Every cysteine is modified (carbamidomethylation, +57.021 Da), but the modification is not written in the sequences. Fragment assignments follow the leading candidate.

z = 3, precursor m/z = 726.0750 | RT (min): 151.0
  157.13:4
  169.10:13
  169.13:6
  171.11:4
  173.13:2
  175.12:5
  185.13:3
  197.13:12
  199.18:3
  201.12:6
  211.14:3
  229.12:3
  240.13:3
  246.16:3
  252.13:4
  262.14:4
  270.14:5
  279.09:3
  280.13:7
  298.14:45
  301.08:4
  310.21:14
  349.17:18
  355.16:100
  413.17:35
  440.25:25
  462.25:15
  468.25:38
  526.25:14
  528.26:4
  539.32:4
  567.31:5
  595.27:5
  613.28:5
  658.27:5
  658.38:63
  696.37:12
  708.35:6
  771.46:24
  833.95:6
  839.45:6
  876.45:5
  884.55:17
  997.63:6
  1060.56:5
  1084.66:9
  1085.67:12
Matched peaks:
262.14	y2 +DK
349.17	y3 +S
462.25	y4 +L
658.38	y6 +PV
771.46	y7 +L
884.55	y8 +L
997.63	y9 +L
1084.66	y10 +S
298.14	b3 +(pyro)-QSV
355.16	b4 +G
468.25	b5 +L
567.31	b6 +V
280.13	b3-H2O
270.14	a3
440.25	a5
539.32	a6
169.10	internal PA
169.13	internal VP-CO
171.11	internal GL
173.13	internal LS-CO
197.13	internal VP
201.12	internal LS
211.14	internal LP
229.12	internal DL
310.21	internal LVP
413.17	internal PAED
526.25	internal PAEDL
613.28	internal PAEDLS
1085.67	y10 13C
Leading candidate: (pyro)-QSVGLVPAEDLSLLLPVLSDK (prob. 0.99)
Modified residues: cyclisation to pyroglutamate on the N-terminus; Error: -0.3 ppm; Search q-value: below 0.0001; Protein: serine-type D-Ala-D-Ala carboxypeptidase (SPO2739, Q5LPW0); Location: 295-315; Taxon: Ruegeria pomeroyi; Observed mass: 2175.203 Da

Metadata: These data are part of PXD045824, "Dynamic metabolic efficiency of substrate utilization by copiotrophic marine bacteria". The study's record names Alteromonas macleodii and Ruegeria pomeroyi DSS-3. Cleavage enzyme: trypsin. Recorded on Orbitrap Fusion.